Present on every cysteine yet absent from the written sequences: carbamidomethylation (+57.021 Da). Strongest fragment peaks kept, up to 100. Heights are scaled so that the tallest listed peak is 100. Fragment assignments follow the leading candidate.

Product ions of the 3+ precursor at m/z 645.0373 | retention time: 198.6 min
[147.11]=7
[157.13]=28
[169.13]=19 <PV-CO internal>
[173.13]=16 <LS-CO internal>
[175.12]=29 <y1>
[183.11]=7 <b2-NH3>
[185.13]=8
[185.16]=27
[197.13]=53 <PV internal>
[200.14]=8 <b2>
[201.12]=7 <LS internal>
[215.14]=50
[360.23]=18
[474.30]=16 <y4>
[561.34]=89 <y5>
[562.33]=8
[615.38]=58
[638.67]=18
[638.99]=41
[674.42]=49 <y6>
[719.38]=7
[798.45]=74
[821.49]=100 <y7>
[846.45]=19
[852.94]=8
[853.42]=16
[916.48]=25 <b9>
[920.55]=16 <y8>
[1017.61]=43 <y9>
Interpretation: AKLSTMVNAPVFISSIVR (confidence 0.90)
Formula: C87H149N23O24S; Protein's organism: Pseudomonas putida; Precursor neutral mass: 1932.090 Da; Stretches of unproven order: A1-K2, L3-A9, S15-V17

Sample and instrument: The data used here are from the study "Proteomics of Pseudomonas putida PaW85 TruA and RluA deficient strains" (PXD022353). The sample analysed here came from Pseudomonas putida KT2440. Sample conditions: strain: PaW85 (KT2440 isogenic); material: whole cells; genotype: truA deletion; medium: M9 glucose + casamino acids; time: mid-log phase. The protease here was trypsin. The data come from LTQ Orbitrap XL.